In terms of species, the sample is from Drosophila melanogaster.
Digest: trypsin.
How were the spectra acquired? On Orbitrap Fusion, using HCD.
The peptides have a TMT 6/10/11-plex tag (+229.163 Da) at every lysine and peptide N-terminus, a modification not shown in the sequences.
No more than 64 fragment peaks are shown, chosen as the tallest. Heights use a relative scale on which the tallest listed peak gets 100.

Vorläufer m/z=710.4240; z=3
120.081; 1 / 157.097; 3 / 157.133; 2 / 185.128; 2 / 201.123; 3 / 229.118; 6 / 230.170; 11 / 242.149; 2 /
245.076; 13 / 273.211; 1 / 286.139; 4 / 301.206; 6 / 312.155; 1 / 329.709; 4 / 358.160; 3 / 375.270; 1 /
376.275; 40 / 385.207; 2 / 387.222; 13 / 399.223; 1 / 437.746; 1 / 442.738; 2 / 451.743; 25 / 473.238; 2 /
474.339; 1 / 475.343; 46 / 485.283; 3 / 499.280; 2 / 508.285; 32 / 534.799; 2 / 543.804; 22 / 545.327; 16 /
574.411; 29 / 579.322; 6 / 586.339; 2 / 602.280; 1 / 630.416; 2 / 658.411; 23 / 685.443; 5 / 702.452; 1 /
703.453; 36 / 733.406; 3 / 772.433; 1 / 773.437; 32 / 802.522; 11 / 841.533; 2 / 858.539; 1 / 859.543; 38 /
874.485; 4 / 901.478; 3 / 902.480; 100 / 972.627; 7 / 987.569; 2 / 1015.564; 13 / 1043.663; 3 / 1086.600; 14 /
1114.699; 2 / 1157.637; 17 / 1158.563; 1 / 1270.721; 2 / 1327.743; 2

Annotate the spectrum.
{"376.275": "y1", "475.343": "y2", "574.411": "y3", "703.453": "y4", "802.522": "y5", "859.543": "y6", "972.627": "y7", "1043.663": "y8", "1114.699": "y9", "301.206": "b1", "545.327": "b3", "658.411": "b4", "773.437": "b5", "902.480": "b6", "1015.564": "b7", "1086.600": "b8", "1157.637": "b9", "1270.721": "b10", "1327.743": "b11", "685.443": "y4-H2O", "841.533": "y6-H2O", "273.211": "a1", "630.416": "a4", "874.485": "a6", "987.569": "a7", "157.097": "int(GV)", "157.133": "int(LA-CO)", "185.128": "int(LA)", "201.123": "int(LD-CO)", "229.118": "int(LD)", "242.149": "int(ALG)", "245.076": "int(DE)", "286.139": "int(GVE)", "358.160": "int(LDE)", "385.207": "int(ELAA)", "399.223": "int(LGVE)", "473.238": "int(PFLD)", "602.280": "int(PFLDE)", "120.081": "imm(F)", "230.170": "cleaved tag"}

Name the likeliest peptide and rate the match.
APFLDELAALGVEVVK
ID confidence: 99%
Other contenders: none in contention

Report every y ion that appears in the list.
y1, y2, y3, y4, y5, y6, y7, y8 and y9.

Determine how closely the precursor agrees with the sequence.
The computed m/z is 710.4256; the error is therefore -2.2 ppm.

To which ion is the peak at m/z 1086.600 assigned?
What appears at m/z 1086.600 is b8, namely the first 8 residues (APFLDELA), charge 1+.

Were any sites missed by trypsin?
There are none.